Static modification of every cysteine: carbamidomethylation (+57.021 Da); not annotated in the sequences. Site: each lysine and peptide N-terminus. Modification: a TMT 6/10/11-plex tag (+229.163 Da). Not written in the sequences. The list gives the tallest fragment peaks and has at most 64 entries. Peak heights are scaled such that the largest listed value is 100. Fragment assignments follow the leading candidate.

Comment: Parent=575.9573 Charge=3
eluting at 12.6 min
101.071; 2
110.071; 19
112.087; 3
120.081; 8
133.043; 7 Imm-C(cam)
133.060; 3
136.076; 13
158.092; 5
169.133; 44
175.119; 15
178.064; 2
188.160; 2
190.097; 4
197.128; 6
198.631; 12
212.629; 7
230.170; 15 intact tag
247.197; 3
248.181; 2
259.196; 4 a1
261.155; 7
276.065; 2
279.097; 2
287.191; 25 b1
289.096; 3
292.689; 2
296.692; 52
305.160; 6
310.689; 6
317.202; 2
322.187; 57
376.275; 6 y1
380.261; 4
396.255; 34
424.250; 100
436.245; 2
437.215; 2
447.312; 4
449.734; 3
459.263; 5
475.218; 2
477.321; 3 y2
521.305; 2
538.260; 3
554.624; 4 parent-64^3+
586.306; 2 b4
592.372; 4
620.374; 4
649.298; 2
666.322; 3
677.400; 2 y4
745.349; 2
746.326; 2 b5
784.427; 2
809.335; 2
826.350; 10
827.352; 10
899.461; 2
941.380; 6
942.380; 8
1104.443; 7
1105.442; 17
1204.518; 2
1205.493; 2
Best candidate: GSPDCVGM[Oxidation]AETK
Certainty: 90%
Modified residues: oxidation on M8
Formula: C65[13C]8H122N16[15N]2O25S2
Calculated monoisotopic mass: 1724.8479 Da
Precursor mass error: +1.3 ppm
Matched intensity: 12%
Bond coverage: 6 of 11
Species: Gallus gallus
Measured neutral mass: 1724.850 Da

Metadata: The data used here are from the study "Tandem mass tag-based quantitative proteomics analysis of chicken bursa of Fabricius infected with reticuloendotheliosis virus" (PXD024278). Species of origin: Gallus gallus. Conditions of this sample: strain: specific-pathogen-free chicken; material: bursa of Fabricius; fraction: 5. Cleaved with trypsin. Run on Q Exactive Plus, fragmented with HCD.